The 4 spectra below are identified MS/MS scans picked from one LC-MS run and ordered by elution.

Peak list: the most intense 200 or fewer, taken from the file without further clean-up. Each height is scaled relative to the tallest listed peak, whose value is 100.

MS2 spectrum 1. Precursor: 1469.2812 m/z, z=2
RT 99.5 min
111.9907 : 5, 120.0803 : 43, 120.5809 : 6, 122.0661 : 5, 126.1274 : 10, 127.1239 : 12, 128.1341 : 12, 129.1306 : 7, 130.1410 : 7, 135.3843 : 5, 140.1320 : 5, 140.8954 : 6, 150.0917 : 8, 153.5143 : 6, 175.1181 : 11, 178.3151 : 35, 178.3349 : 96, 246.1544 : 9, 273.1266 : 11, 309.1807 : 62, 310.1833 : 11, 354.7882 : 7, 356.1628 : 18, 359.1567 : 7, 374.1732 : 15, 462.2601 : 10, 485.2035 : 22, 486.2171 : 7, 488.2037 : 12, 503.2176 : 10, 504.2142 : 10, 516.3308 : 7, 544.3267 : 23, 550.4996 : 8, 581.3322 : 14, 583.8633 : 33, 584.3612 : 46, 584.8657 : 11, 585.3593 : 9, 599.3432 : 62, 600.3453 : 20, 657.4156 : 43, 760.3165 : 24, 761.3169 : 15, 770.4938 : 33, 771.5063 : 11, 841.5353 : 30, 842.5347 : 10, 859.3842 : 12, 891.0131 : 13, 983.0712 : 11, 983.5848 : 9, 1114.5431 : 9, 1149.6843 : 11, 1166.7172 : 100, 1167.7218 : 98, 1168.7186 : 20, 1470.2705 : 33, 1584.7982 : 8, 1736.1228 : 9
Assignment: (+42.01)-MVTEQEVDAIGQTLVDPK(+229.16)QPLQAR (confidence 90%)
Mods: acetylation on the N-terminus and a TMT 6/10/11-plex tag on K18; Chemical formula: C124[13C]4H214N33[15N]O42S; Monoisotopic mass: 2936.5480 Da; Matched intensity: 36%; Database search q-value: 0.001; Protein match: Deoxyhypusine hydroxylase (DOHH, Q9BU89); Protein positions: 1-24
Peak annotations: 1166.7172 [y8]; 1167.7218 [y8 M+1]; 760.3165 [b6]; 485.2035 [b4-H2O]; 1168.7186 [y8 M+2]; 356.1628 [b3-H2O]; 374.1732 [b3]; 761.3169 [b6 M+1]; 127.1239 [reporter]; 128.1341 [reporter]; 859.3842 [b7]; 273.1266 [b2]; 175.1181 [y1]; 1149.6843 [y8-NH3]; 503.2176 [b4]; 126.1274 [reporter]; 246.1544 [y2]; 486.2171 [internal EQEV]; 359.1567 [internal TEQ]; 130.1410 [reporter]; 129.1306 [reporter]

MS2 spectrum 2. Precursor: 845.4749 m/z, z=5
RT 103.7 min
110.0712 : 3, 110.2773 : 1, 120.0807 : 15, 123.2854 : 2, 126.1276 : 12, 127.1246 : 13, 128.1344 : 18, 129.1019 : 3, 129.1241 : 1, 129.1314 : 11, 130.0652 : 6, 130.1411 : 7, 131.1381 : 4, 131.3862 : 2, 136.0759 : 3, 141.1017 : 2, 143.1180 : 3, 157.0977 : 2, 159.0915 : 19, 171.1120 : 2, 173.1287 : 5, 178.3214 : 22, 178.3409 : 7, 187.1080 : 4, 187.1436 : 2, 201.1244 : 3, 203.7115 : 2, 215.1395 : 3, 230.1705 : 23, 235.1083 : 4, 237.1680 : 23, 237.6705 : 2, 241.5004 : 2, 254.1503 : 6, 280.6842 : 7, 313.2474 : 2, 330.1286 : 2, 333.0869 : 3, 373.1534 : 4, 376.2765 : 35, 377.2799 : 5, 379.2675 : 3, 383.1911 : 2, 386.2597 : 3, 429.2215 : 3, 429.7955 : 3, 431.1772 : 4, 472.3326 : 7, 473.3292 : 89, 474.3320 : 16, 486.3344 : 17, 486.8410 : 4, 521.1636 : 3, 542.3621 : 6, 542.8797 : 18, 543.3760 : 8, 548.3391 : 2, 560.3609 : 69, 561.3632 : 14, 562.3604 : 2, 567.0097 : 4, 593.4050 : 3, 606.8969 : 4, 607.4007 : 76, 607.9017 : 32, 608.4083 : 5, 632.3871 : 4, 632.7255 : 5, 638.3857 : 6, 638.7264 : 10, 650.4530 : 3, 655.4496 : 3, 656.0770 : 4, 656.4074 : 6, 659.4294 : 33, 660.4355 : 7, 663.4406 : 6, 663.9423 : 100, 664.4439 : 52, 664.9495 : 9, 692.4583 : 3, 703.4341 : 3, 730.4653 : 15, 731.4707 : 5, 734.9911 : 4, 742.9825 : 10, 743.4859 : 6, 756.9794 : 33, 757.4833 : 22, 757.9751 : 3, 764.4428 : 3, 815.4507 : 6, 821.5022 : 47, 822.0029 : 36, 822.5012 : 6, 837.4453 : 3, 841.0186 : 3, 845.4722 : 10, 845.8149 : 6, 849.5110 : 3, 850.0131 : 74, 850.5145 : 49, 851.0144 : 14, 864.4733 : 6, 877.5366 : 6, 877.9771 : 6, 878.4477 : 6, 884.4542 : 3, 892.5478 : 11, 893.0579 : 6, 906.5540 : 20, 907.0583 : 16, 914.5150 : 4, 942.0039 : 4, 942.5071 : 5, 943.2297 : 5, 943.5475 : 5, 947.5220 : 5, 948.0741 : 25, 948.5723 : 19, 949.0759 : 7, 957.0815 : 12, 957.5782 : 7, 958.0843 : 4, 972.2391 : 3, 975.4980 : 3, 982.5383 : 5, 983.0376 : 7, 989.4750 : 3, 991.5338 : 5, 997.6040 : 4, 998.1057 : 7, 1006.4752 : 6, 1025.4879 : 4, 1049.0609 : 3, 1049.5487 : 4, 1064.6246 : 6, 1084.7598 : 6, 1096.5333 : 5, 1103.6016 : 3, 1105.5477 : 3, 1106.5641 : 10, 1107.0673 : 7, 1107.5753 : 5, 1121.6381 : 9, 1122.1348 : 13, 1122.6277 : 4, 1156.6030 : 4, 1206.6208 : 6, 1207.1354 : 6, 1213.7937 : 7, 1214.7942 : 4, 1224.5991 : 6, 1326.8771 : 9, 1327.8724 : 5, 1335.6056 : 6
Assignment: (+229.16)-K(+229.16)GLTLIELWEGLTVDDVQK(+229.16)STGC(+57.02)DFAVSPK(+229.16) (confidence 99%)
Mods: a TMT 6/10/11-plex tag on the N-terminus, a TMT 6/10/11-plex tag on K1, a TMT 6/10/11-plex tag on K19, carbamidomethylation on C23 and a TMT 6/10/11-plex tag on K30; Chemical formula: C179[13C]16H316N40[15N]4O56S; Monoisotopic mass: 4222.3371 Da; Matched intensity: 81%; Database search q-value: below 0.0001; Protein match: Succinyl-CoA:3-ketoacid coenzyme A transferase 1, mitochondrial (OXCT1, P55809); Protein positions: 482-511
Peak annotations: 663.9423 [b8²⁺]; 473.3292 [y2]; 607.4007 [b7²⁺]; 850.0131 [b11²⁺]; 560.3609 [y3]; 664.4439 [b8²⁺ M+1]; 850.5145 [b11²⁺ M+1]; 821.5022 [b10²⁺]; 822.0029 [b10²⁺ M+1]; 376.2765 [y1]; 756.9794 [b9²⁺]; 659.4294 [y4]; 607.9017 [b7²⁺ M+1]; 948.0741 [b13-H2O²⁺]; 237.1680 [y2²⁺]; 230.1705 [intact tag]; 757.4833 [b9²⁺ M+1]; 906.5540 [b12²⁺]; 948.5723 [b13-H2O²⁺ M+1]; 159.0915 [immonium W]; 542.8797 [b6²⁺]; 128.1344 [reporter]; 486.3344 [b5²⁺]; 907.0583 [b12²⁺ M+1]; 474.3320 [y2 M+1]; 120.0807 [immonium F]; 730.4653 [y5]; 851.0144 [b11²⁺ M+2]; 561.3632 [y3 M+1]; 1122.1348 [b16²⁺ M+1]; 127.1246 [reporter]; 126.1276 [reporter]; 957.0815 [b13²⁺]; 129.1314 [reporter]; 845.4722 [precursor⁵⁺]; 1106.5641 [y16²⁺]; 1326.8771 [b8]; 664.9495 [b8²⁺ M+2]; 1121.6381 [b16²⁺]; 543.3760 [b6²⁺ M+1]; 1213.7937 [b7]; 949.0759 [b13-H2O²⁺ M+2]; 660.4355 [y4 M+1]; 998.1057 [b14-NH3²⁺]; 957.5782 [b13²⁺ M+1]; 130.1411 [reporter]; 1107.0673 [y16²⁺ M+1]; 983.0376 [y14-NH3²⁺]; 280.6842 [y3²⁺]; 1206.6208 [y18²⁺]; 877.9771 [y12²⁺]; 822.5012 [b10²⁺ M+2]; 877.5366 [y6]; 1084.7598 [b6]; 608.4083 [b7²⁺ M+2]; 1327.8724 [b8 M+1]; 942.5071 [y13²⁺ M+1]; 377.2799 [y1 M+1]; 982.5383 [y14-H2O²⁺]; 173.1287 [internal TV-CO]; 991.5338 [y14²⁺]; 731.4707 [y5 M+1]; 1107.5753 [y16²⁺ M+2]; 1214.7942 [b7 M+1]; 997.6040 [b14-H2O²⁺]; 187.1080 [internal VS]; 431.1772 [internal TVDD]; 131.1381 [reporter]; 958.0843 [b13²⁺ M+2]; 1122.6277 [b16²⁺ M+2]; 942.0039 [y13²⁺]; 486.8410 [b5²⁺ M+1]; 373.1534 [internal WEG]; 201.1244 [internal TV]; 429.7955 [b4²⁺]; 841.0186 [b11-H2O²⁺]; 143.1180 [internal GL-CO]; 333.0869 [internal GC(+57.02)D]; 1049.0609 [y15²⁺]; 215.1395 [internal LT]; 379.2675 [b3²⁺]; 330.1286 [internal VDD]; 237.6705 [y2²⁺ M+1]; 187.1436 [internal LT-CO]; 171.1120 [internal GL]; 129.1241 [reporter]

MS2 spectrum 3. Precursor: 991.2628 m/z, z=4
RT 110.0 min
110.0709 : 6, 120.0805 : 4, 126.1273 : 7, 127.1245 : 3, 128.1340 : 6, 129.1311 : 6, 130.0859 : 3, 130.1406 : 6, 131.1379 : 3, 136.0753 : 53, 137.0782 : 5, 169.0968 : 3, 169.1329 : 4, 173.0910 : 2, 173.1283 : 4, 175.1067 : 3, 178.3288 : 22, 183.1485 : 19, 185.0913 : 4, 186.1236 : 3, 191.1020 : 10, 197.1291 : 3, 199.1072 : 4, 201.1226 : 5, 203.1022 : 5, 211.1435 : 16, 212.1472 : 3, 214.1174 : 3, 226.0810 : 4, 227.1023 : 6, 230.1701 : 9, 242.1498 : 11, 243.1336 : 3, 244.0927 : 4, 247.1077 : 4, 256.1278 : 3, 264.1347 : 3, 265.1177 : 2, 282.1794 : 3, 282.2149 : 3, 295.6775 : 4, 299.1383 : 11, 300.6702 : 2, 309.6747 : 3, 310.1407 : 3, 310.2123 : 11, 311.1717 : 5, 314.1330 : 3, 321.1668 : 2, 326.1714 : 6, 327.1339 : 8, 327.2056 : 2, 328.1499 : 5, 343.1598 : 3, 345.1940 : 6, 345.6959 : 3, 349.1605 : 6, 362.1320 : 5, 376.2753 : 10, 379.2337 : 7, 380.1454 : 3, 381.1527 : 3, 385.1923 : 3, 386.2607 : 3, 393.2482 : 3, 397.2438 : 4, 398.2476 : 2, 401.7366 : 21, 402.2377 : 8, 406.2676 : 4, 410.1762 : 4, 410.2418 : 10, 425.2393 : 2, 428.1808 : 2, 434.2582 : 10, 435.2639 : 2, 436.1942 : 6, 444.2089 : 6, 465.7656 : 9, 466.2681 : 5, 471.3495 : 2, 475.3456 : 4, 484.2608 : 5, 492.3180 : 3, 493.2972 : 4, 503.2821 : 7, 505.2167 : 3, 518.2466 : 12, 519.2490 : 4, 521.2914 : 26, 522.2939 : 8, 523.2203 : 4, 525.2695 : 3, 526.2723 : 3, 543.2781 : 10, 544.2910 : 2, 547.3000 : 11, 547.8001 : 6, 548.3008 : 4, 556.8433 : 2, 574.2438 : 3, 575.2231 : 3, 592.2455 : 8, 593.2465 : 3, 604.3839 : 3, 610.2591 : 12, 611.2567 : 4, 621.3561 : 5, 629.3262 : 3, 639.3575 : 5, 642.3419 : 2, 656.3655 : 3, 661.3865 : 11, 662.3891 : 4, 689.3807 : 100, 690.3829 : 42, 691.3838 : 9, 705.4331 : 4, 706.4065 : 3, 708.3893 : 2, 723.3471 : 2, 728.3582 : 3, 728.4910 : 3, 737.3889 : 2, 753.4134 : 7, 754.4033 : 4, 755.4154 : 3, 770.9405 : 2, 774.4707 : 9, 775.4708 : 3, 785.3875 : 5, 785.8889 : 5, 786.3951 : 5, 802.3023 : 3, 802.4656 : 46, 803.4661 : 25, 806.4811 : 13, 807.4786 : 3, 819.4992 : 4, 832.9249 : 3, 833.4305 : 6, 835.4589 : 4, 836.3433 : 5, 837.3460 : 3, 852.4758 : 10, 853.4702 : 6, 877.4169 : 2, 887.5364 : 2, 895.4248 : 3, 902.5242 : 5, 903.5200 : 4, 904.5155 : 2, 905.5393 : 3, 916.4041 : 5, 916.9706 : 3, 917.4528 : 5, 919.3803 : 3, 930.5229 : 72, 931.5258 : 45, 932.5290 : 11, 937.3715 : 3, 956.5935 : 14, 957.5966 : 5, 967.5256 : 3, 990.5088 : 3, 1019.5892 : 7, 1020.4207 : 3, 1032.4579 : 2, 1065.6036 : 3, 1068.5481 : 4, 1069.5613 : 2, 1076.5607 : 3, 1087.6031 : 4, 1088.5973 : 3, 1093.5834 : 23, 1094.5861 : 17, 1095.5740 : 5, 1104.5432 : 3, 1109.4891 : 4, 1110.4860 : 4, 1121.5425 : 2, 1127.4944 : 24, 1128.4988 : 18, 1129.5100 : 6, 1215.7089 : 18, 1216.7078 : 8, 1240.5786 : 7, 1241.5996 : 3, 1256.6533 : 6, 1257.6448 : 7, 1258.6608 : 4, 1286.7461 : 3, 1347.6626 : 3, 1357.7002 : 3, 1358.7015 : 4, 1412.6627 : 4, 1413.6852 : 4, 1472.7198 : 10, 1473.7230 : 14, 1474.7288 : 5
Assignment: (+229.16)-GFSPALQYYTDPLVSLENVLLTALPNHSSSPETTA (confidence 90%)
Mods: a TMT 6/10/11-plex tag on the N-terminus; Chemical formula: C176[13C]4H278N41[15N]O58; Monoisotopic mass: 3961.0200 Da; Matched intensity: 66%; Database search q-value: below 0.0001; Protein match: tRNA:m(4)X modification enzyme TRM13 homolog (TRMT13, Q9NUP7); Protein positions: 447-481
Peak annotations: 689.3807 [b5]; 930.5229 [b7]; 136.0753 [immonium Y]; 802.4656 [b6]; 931.5258 [b7 M+1]; 690.3829 [b5 M+1]; 521.2914 [b3]; 803.4661 [b6 M+1]; 1127.4944 [y11]; 1093.5834 [b8]; 183.1485 [internal PL-CO]; 1128.4988 [y11 M+1]; 1094.5861 [b8 M+1]; 211.1435 [internal PL]; 1473.7230 [b11 M+1]; 610.2591 [internal PNHSSS]; 518.2466 [y5]; 299.1383 [internal YY-CO]; 310.2123 [internal PLV]; 661.3865 [a5]; 242.1498 [internal LQ]; 932.5290 [b7 M+2]; 1472.7198 [b11]; 191.1020 [y2]; 434.2582 [b2]; 410.2418 [internal PALQ]; 691.3838 [b5 M+2]; 230.1701 [intact tag]; 774.4707 [a6]; 522.2939 [b3 M+1]; 327.1339 [internal YY]; 503.2821 [b3-H2O]; 1240.5786 [y12]; 126.1273 [reporter]; 227.1023 [internal PE]; 129.1311 [reporter]; 1256.6533 [b9]; 349.1605 [internal PNH]; 444.2089 [internal SLEN]; 128.1340 [reporter]; 130.1406 [reporter]; 326.1714 [internal DPL]; 110.0709 [immonium H]; 1129.5100 [y11 M+2]; 436.1942 [internal PNHS]; 902.5242 [a7]; 328.1499 [internal PET]; 137.0782 [immonium Y M+1]; 203.1022 [internal TT]; 1474.7288 [b11 M+2]; 916.4041 [y9]; 362.1320 [internal YTD-H2O]; 201.1226 [internal SL]; 1412.6627 [y14]; 244.0927 [internal EN]; 247.1077 [internal YT-H2O]; 397.2438 [internal PLVS]; 173.1283 [internal SL-CO]; 1110.4860 [y11-H2O M+1]; 1358.7015 [b10 M+1]; 199.1072 [internal PE-CO]; 493.2972 [a3]; 611.2567 [internal PNHSSS M+1]; 903.5200 [a7 M+1]; 226.0810 [internal EN-H2O]; 185.0913 [internal SP]; 662.3891 [a5 M+1]; 519.2490 [y5 M+1]; 1109.4891 [y11-H2O]; 406.2676 [a2]; 120.0805 [immonium F]; 314.1330 [internal TDP]; 1357.7002 [b10]; 775.4708 [a6 M+1]; 282.1794 [internal PAL]; 127.1245 [reporter]; 169.0968 [internal PA]; 380.1454 [internal YTD]; 343.1598 [internal ENV]; 310.1407 [internal PET-H2O]; 186.1236 [internal NV-CO]; 1076.5607 [b8-NH3]; 212.1472 [internal PL M+1]; 214.1174 [internal NV]; 175.1067 [internal TT-CO]; 256.1278 [internal SPA]; 243.1336 [internal LE]; 131.1379 [reporter]; 398.2476 [internal PLVS M+1]; 425.2393 [internal DPLV]; 265.1177 [internal YT]; 428.1808 [internal YYT]; 904.5155 [a7 M+2]; 173.0910 [y2-H2O]; 435.2639 [b2 M+1]

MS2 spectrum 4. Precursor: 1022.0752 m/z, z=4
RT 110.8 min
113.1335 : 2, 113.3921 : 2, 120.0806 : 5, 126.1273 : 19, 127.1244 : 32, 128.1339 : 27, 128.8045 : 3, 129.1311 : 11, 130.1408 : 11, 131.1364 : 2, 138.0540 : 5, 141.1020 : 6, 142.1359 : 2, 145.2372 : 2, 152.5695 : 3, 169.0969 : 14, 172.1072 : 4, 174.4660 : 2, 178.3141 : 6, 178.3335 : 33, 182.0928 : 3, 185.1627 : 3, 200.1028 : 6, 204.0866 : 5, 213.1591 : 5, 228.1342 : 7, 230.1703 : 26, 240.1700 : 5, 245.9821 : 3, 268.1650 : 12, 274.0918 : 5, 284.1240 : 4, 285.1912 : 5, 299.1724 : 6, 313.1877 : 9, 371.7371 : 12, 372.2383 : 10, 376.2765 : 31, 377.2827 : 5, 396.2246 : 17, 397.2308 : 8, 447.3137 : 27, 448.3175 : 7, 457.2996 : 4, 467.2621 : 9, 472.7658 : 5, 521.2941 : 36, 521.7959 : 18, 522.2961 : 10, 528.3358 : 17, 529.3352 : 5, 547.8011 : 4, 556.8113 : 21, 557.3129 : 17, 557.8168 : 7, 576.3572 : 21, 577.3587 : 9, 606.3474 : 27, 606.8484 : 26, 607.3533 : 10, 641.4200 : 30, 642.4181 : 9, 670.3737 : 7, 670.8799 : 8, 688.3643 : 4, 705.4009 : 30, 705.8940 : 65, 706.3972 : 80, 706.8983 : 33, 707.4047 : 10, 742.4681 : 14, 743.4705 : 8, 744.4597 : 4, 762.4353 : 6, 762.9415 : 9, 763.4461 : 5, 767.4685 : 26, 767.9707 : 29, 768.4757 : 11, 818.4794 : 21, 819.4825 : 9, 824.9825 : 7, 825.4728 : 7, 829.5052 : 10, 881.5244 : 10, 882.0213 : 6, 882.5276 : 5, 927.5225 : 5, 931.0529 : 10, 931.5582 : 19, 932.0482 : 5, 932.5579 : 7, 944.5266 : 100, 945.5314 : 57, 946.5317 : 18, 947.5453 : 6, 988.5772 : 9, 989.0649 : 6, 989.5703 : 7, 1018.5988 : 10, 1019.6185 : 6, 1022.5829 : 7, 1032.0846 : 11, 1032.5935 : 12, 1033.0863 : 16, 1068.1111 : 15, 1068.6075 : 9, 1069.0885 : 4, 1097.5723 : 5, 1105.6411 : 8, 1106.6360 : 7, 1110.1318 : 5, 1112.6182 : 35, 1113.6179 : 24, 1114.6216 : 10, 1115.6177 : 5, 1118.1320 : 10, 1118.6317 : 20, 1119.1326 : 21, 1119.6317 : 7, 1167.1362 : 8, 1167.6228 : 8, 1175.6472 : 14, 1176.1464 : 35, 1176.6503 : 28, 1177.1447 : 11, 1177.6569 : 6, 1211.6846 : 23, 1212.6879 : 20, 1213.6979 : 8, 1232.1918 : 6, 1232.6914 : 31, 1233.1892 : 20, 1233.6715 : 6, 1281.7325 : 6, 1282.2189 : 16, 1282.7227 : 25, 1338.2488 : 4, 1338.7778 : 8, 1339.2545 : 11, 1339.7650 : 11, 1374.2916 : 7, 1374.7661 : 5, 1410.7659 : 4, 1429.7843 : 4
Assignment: (+229.16)-GVAALTSDPAVQAIVLDTASDVLDK(+229.16)ASSLIEEAK(+229.16) (confidence 99%)
Mods: a TMT 6/10/11-plex tag on the N-terminus, a TMT 6/10/11-plex tag on K25 and a TMT 6/10/11-plex tag on K34; Chemical formula: C171[13C]12H309N40[15N]3O60; Monoisotopic mass: 4084.2764 Da; Matched intensity: 60%; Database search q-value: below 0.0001; Protein match: Talin-1 (TLN1, Q9Y490); Protein positions: 1137-1170
Peak annotations: 944.5266 [b8]; 945.5314 [b8 M+1]; 1176.1464 [y18²⁺ M+1]; 1112.6182 [b10]; 127.1244 [reporter]; 376.2765 [y1]; 705.4009 [y4]; 641.4200 [b5]; 767.9707 [y10²⁺ M+1]; 1176.6503 [y18²⁺ M+2]; 447.3137 [y2]; 128.1339 [reporter]; 230.1703 [intact tag]; 767.4685 [y10²⁺]; 1113.6179 [b10 M+1]; 1211.6846 [b11]; 1119.1326 [y17²⁺ M+2]; 818.4794 [y5]; 576.3572 [y3]; 1118.6317 [y17²⁺ M+1]; 1212.6879 [b11 M+1]; 931.5582 [y6]; 126.1273 [reporter]; 946.5317 [b8 M+2]; 528.3358 [b4]; 396.2246 [internal PAVQ]; 1033.0863 [y15²⁺ M+2]; 1175.6472 [y18²⁺]; 169.0969 [internal PA]; 742.4681 [b6]; 1032.5935 [y15²⁺ M+1]; 268.1650 [internal PAV]; 130.1408 [reporter]; 129.1311 [reporter]; 1177.1447 [y18²⁺ M+3]; 1032.0846 [y15²⁺]; 768.4757 [y10²⁺ M+2]; 1118.1320 [y17²⁺]; 829.5052 [b7]; 931.0529 [y13²⁺]; 1114.6216 [b10 M+2]; 1018.5988 [y7]; 881.5244 [y12²⁺]; 577.3587 [y3 M+1]; 642.4181 [b5 M+1]; 313.1877 [internal QAI]; 467.2621 [internal PAVQA]; 988.5772 [y14²⁺]; 819.4825 [y5 M+1]; 743.4705 [b6 M+1]; 1105.6411 [y8]; 1213.6979 [b11 M+2]; 1167.1362 [y18-NH3²⁺]; 397.2308 [internal PAVQ M+1]; 228.1342 [internal VQ]; 448.3175 [y2 M+1]; 1106.6360 [y8 M+1]; 932.5579 [y6 M+1]; 824.9825 [y11²⁺]; 1119.6317 [y17²⁺ M+3]; 200.1028 [internal QA]; 299.1724 [internal AVQ]; 1232.1918 [y19²⁺]; 141.1020 [internal PA-CO]; 882.0213 [y12²⁺ M+1]; 1281.7325 [y20²⁺]; 1115.6177 [b10 M+3]; 529.3352 [b4 M+1]; 213.1591 [internal IV]; 377.2827 [y1 M+1]; 882.5276 [y12²⁺ M+2]; 457.2996 [b3]; 1338.2488 [y21²⁺]; 688.3643 [y4-NH3]; 172.1072 [internal QA-CO]; 1410.7659 [b13]; 284.1240 [internal DPA]; 131.1364 [reporter]

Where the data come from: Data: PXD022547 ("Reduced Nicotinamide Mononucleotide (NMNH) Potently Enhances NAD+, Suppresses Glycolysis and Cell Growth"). The biological source of the sample is Homo sapiens. Protein cleavage by trypsin. Fragmentation by HCD; spectra measured on Orbitrap Fusion Lumos.